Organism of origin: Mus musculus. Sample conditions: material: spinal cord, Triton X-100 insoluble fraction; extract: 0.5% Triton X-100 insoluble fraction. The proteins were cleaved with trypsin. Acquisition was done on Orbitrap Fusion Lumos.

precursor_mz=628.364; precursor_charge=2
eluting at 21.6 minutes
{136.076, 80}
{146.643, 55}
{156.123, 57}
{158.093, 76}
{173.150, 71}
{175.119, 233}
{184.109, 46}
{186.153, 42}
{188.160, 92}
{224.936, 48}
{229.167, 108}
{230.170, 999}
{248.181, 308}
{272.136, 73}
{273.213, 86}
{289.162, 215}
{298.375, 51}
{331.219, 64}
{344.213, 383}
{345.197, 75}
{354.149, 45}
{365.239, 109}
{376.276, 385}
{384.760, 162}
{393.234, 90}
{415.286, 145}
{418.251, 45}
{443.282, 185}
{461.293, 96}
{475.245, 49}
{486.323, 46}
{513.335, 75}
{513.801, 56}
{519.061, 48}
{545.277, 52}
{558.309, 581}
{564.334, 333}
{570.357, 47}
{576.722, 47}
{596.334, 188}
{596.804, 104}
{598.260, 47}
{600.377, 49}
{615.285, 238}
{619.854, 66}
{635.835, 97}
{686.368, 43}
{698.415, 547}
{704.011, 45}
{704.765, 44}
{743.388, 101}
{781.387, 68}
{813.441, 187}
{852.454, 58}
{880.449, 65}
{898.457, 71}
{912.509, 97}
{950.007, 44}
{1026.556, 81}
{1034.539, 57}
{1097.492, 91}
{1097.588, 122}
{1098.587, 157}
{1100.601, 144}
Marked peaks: 230.170 (whole tag), 344.213 (b1), 376.276 (y1), 415.286 (a2), 443.282 (b2), 513.335 (y2), 558.309 (b3), 570.357 (y3), 619.854 (precursor-NH3++), 686.368 (b5), 698.415 (y5), 743.388 (b6), 813.441 (y6), 852.454 (a7), 880.449 (b7), 912.509 (y7)
Rank 1: [TMT6plex]-NVN[Deamidated]AGGHK[TMT6plex]
Probability: 99%
Modifications: a TMT 6/10/11-plex tag on the N-terminus, deamidation on N3 and a TMT 6/10/11-plex tag on K8 | Elemental formula: C48[13C]8H92N14[15N]2O16 | Calculated mass: 1254.7086 Da | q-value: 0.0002 | Observed mass: 1254.713 Da